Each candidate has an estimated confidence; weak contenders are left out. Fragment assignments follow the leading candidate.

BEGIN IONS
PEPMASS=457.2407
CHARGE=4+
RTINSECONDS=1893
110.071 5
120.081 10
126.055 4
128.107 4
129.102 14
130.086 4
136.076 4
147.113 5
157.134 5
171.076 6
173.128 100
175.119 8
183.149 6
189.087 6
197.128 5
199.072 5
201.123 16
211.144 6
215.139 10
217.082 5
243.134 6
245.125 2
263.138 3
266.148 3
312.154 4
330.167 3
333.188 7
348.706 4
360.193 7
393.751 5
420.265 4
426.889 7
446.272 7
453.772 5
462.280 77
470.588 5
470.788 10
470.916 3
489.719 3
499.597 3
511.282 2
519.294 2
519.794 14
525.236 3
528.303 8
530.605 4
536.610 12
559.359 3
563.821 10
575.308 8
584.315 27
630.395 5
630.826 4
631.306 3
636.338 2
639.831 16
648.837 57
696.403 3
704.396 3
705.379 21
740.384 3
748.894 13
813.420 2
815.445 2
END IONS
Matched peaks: {"a2": 173.128, "y8 2+": 462.280, "y11 2+": 648.837, "y10 2+": 584.315, "y12 2+": 705.379, "y11-H2O 2+": 639.831, "b2": 201.123, "y9 2+": 519.794, "y13 2+": 748.894, "int LE-CO": 215.139, "y1": 175.119, "y10-H2O 2+": 575.308, "y4": 446.272, "y3": 333.188, "int LE": 243.134, "int ES-CO": 189.087, "int ES-H2O": 199.072, "y6": 630.395, "y7 2+": 393.751, "int ES": 217.082, "y12 3+": 470.588, "y8-NH3 2+": 453.772, "immonium H": 110.071, "b3-H2O": 312.154, "y5": 559.359, "y13-NH3 2+": 740.384, "y13 3+": 499.597, "b3": 330.167, "y2-NH3": 245.125, "y9-NH3 2+": 511.282, "y14 2+": 813.420}
Candidate peptides:
1. SLESLEEDHRALIASR [99%]
Mods: none
Elemental formula: C76H128N24O28
Calculated mass: 1824.9330 Da
Mass error: +0.4 ppm
Intensity explained: 72%
Observed mass: 1824.934 Da
Order taken from the database: S1-L2, A14-S15

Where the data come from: Sample details: run type: standard. Fragmented using HCD. Source: synthetic peptides.